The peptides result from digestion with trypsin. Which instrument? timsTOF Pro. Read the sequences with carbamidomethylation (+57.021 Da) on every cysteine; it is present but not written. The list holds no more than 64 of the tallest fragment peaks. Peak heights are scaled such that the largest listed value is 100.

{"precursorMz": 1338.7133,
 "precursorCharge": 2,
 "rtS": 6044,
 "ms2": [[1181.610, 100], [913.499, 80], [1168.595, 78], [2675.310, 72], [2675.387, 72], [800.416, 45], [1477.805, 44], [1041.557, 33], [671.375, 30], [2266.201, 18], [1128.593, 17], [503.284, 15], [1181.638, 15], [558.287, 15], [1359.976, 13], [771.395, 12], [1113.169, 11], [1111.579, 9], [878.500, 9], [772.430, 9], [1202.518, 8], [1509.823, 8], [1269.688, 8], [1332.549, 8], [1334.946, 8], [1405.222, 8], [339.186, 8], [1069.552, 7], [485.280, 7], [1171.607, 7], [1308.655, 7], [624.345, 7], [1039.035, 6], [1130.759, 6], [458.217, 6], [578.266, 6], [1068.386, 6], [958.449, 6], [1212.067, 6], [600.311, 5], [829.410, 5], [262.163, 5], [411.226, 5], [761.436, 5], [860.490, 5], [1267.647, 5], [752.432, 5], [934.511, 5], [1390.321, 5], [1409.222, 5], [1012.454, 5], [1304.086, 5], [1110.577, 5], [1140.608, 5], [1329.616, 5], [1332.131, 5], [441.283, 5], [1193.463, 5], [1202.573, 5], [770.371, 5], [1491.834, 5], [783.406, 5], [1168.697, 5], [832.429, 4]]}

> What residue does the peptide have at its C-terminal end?
Arginine, symbol R.

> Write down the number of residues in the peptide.
23 residues long.

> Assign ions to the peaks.
  600.31 y_4
  829.41 y_6 +TQ
  958.45 y_7 +E
  1168.60 y_9 +PI
  1267.65 y_10 +V
  1477.81 y_12 +PI
  2266.20 y_19
  411.23 b_4
  558.29 b_5 +F
  671.38 b_6 +L
  800.42 b_7 +E
  913.50 b_8 +I
  1041.56 b_9 +Q
  1128.59 b_10 +S
  1110.58 b_10-H2O
  1111.58 b_10-NH3
  1181.61 b_11-H2O
  503.28 int FLEI

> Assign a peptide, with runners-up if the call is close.
(pyro)-QSLVFLEIQSAPIVPIETQYVYR 99%

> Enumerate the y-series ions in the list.
y4, y6, y7, y9, y10, y12 and y19.